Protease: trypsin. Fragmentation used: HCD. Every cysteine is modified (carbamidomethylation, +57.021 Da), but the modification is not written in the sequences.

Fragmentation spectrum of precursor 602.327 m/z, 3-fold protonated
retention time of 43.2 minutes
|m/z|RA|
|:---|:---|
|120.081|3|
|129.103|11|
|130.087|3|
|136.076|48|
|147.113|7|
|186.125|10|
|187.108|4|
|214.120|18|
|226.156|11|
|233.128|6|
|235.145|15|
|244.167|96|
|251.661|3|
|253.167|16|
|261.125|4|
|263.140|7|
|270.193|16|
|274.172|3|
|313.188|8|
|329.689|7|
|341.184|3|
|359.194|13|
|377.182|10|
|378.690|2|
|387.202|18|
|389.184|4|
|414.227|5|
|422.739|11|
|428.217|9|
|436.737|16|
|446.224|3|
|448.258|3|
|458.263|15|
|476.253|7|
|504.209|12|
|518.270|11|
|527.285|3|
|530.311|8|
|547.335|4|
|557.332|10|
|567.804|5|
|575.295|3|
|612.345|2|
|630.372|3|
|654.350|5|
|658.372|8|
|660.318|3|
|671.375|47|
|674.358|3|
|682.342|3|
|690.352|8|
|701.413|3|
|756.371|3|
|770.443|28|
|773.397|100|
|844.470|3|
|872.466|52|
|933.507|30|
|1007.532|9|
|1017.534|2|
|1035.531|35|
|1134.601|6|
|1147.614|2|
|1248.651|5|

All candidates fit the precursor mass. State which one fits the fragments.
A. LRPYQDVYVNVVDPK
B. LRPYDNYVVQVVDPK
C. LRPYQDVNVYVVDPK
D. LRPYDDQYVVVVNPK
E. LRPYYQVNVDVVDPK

A, LRPYQDVYVNVVDPK. Matches (b and y ions) = 23 for A, 9 for B, 17 for C, 4 for D and 9 for E.

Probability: 99%
Fragment annotation: 129.103 y1-H2O, 130.087 y1-NH3, 136.076 immonium Y, 147.113 y1, 186.125 int VN-CO, 214.120 int VN, 226.156 y2-H2O, 233.128 int PY-CO, 235.145 int VY-CO, 244.167 y2, 253.167 b2-NH3, 261.125 int PY, 263.140 int VY, 270.193 b2, 313.188 int VNV, 329.689 b5++, 341.184 y3-H2O, 359.194 y3, 377.182 int YVN, 378.690 b6-NH3++, 387.202 b6++, 389.184 int PYQ, 428.217 int NVVD, 436.737 b7++, 458.263 y4, 476.253 int VYVN, 504.209 int PYQD, 518.270 b8++, 530.311 b4, 557.332 y5, 567.804 b9++, 630.372 a5, 654.350 y6-NH3, 658.372 b5, 671.375 y6, 674.358 b11++, 756.371 b6-NH3, 770.443 y7, 773.397 b6, 844.470 a7, 872.466 b7, 933.507 y8, 1007.532 a8, 1035.531 b8, 1134.601 b9, 1147.614 y10, 1248.651 b10